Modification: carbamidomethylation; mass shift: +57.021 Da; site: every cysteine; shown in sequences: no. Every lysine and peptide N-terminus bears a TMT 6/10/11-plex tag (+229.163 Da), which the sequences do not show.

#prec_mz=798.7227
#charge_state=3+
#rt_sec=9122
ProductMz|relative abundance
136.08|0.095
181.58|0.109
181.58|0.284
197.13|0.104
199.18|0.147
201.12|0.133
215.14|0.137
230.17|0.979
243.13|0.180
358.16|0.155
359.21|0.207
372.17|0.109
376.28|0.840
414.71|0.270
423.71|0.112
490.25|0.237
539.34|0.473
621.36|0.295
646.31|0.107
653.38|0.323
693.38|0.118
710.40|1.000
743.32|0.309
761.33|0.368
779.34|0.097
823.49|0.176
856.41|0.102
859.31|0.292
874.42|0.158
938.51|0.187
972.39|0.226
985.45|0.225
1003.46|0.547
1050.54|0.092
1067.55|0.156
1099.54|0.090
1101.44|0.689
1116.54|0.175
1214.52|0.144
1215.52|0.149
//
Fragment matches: y4 at 710.40, intact tag at 230.17, y1 at 376.28, b7 at 1101.44, b7-H3PO4 at 1003.46, y2 at 539.34, b5-H3PO4 at 761.33, y3 at 653.38, b5 at 859.31, b2 at 490.25, b6 at 972.39, b1 at 359.21, y6 at 938.51, IE internal at 243.13, y5 at 823.49, b8-H3PO4 at 1116.54, b6-H3PO4 at 874.42, y7 at 1067.55, DIE internal at 358.16, b8 iso1 at 1215.52, b8 at 1214.52, IE-CO internal at 215.14, y4-NH3 at 693.38, b4-H3PO4 at 646.31, immonium Y at 136.08, y7-NH3 at 1050.54
Match: EMS[Phospho]SDIEIIEDIGNYK
Match confidence: 55%
Lower-ranked matches: EMSS[Phospho]DIEIIEDIGNYK, 40%
The site of the modification is ambiguous.
Protein: DNA repair protein RAD5, putative (PF3D7_1343400, Q8IDQ5)
Taxon: Plasmodium falciparum
Neutral mass: 2393.146 Da

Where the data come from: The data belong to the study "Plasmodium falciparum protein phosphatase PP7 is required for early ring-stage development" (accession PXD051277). Sampled organism(s): Plasmodium falciparum 3D7. Conditions of this sample: strain: 3D7 DiCre PP7-HA:loxP; material: schizonts (saponin-lysed parasite pellet); medium: RPMI 1640 with Albumax II in human erythrocytes; extract: SMOAC phosphopeptide enrichment, basic reversed-phase fractionation; tmt channels: vehicle (DMSO) vs rapamycin-induced PP7 disruption, 5 each; fraction: fraction 4. Enzyme used for proteolysis: trypsin. The spectra come from Orbitrap Eclipse, and fragmentation was by HCD.